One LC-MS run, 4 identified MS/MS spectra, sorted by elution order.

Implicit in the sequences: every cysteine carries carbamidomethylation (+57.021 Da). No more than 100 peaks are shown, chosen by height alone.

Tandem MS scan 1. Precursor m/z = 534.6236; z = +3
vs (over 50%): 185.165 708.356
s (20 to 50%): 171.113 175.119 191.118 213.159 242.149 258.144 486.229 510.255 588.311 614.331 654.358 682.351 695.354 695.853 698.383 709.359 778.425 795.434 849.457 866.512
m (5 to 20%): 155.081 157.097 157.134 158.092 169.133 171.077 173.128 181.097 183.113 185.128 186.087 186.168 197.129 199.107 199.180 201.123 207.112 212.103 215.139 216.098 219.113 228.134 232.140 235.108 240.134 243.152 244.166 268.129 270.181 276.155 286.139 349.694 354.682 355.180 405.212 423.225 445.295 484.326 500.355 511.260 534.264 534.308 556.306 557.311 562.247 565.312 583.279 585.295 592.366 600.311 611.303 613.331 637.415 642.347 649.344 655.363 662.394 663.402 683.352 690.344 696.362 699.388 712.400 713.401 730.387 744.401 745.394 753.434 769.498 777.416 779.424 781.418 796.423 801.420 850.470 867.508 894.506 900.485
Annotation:
y2 +EK: 276.155
y3 +F: 423.225
y4 +S: 510.255
y5 +T: 611.303
y6 +P: 708.356
y6(2+): 354.682
y10(2+): 588.311
y12(2+) +VD: 695.354
b2 +IV: 213.159
b6: 698.383
b6(2+): 349.694
b7 +P: 795.434
b8 +V: 894.506
y2-H2O: 258.144
y3-H2O: 405.212
y6-H2O: 690.344
a2: 185.165
a8: 866.512
int(PTS-H2O): 268.129
int(PTS): 286.139
int(VDRD): 486.229
int(PTSFE): 562.247
a2+i: 186.168
y6(2+)+i: 355.180
y4+i: 511.260
y12(2+)+i: 695.853
b6+i: 699.388
y6+i: 709.359
a8+i: 867.508
Peptide: IVVDRDPVPTSFEK
Certainty: 0.99
Formula: C72H116N18O23; Precursor mass error: +1.8 ppm; Cleavages seen: 9 of 13; Observed mass: 1600.849 Da

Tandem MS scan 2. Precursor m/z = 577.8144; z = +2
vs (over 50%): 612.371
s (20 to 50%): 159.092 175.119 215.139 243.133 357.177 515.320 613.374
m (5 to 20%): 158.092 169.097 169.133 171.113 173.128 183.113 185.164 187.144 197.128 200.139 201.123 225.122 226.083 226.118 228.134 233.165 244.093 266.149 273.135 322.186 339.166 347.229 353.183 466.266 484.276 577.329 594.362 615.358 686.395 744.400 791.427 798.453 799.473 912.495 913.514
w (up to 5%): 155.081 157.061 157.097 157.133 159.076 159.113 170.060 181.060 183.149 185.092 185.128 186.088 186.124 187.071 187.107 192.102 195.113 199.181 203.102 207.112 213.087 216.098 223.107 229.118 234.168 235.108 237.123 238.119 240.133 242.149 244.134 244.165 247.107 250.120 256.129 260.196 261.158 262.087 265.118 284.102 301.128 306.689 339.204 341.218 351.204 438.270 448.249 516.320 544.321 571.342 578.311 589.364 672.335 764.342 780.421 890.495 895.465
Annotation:
y2 +LK: 260.196
y3 +S: 347.229
y5 +PA: 515.320
y6 +P: 612.371
y6(2+): 306.689
y7 +W: 798.453
y8 +N: 912.495
b2 +LE: 243.133
b3 +N: 357.177
y6-H2O: 594.362
y8-NH3: 895.465
b2-H2O: 225.122
b3-H2O: 339.166
a2: 215.139
int(PAS-H2O): 238.119
int(PAS): 256.129
int(PPA): 266.149
int(PPAS): 353.183
int(PPASL): 466.266
imm. W: 159.092
b2+i: 244.134
y5+i: 516.320
y6+i: 613.374
Peptide: LENWPPASLK
Certainty: 0.99
Formula: C54H83N13O15; Precursor mass error: +0.9 ppm; Cleavages seen: 6 of 9; Observed mass: 1153.614 Da

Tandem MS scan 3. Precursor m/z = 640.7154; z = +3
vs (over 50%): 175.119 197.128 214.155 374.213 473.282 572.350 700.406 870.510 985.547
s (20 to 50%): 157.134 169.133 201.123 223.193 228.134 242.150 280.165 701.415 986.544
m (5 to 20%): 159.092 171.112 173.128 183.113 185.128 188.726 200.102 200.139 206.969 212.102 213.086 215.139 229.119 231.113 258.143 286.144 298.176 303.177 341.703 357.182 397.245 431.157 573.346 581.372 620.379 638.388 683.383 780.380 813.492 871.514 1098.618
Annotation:
y1 +R: 175.119
y2 +Q: 303.177
y3 +A: 374.213
y4 +V: 473.282
y5 +V: 572.350
y6 +Q: 700.406
y7 +L: 813.492
y8 +G: 870.510
y9 +D: 985.547
y10 +L: 1098.618
b2 +QI: 242.150
b6: 638.388
y3-NH3: 357.182
y6-NH3: 683.383
b6-H2O: 620.379
a2: 214.155
int(LA-CO): 157.134
int(PV-CO): 169.133
int(GL): 171.112
int(VT-CO): 173.128
int(VT-H2O): 183.113
int(LA): 185.128
int(PV): 197.128
int(AQ): 200.102
int(QV-CO): 200.139
int(VT): 201.123
int(QV): 228.134
int(LD): 229.119
int(PVT-H2O): 280.165
int(PVT): 298.176
int(PVTV): 397.245
y6+i: 701.415
y8+i: 871.514
y9+i: 986.544
Peptide: QIPVTVLALDGLQVVAQR
Certainty: 0.99
Formula: C86H150N24O25; Precursor mass error: +2.1 ppm; Cleavages seen: 12 of 17; Observed mass: 1919.124 Da

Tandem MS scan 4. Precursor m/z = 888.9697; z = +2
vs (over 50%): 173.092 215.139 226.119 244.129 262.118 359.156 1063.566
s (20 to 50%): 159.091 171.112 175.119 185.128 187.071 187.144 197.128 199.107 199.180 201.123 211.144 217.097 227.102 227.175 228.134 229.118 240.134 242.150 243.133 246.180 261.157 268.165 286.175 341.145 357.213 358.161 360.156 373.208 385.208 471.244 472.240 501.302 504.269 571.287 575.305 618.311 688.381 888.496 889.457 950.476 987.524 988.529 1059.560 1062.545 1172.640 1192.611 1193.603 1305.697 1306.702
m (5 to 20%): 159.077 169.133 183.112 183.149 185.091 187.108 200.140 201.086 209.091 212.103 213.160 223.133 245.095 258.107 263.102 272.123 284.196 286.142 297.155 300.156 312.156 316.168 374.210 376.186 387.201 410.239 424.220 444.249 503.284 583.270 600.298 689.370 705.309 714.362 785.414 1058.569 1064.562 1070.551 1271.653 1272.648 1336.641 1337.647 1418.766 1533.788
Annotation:
y2 +VK: 246.180
y4 +EE: 504.269
y5 +A: 575.305
y6 +L: 688.381
y8 +FD: 950.476
y9 +I: 1063.566
y10 +E: 1192.611
y11 +L: 1305.697
y12 +I: 1418.766
y13 +D: 1533.788
b2 +DK: 244.129
b3 +D: 359.156
b4 +I: 472.240
b6 +LE: 714.362
y3-H2O: 357.213
y7-H2O: 785.414
b2-H2O: 226.119
b2-NH3: 227.102
b3-H2O: 341.145
int(DLA): 300.156
int(EEV): 358.161
int(IFD): 376.186
int(DILE): 471.244
int(LEIF): 503.284
b3+i: 360.156
y9+i: 1064.562
y11+i: 1306.702
Peptide: DKDILEIFDLAEEVK
Certainty: 0.99
Formula: C80H129N17O28; Precursor mass error: +3.1 ppm; Cleavages seen: 10 of 14; Observed mass: 1775.925 Da

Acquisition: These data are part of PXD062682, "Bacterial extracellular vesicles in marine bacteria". Seawater (~6 m) pre-filtered at 3 µm; cells collected on 0.22 µm filters; filtrate concentrated by tangential flow filtration (100 kDa), BEVs purified on an iodixanol gradient; proteins TCA-precipitated, reduced, alkylated, trypsin-digested; label-free LC-MS/MS on Q Exactive. Recorded for this sample: organism: marine metagenome; setting: surface seawater, about 6 m depth, South Pacific Ocean. The enzyme used for digestion was trypsin. Peptides were fragmented with HCD and the spectra were recorded on Q Exactive HF.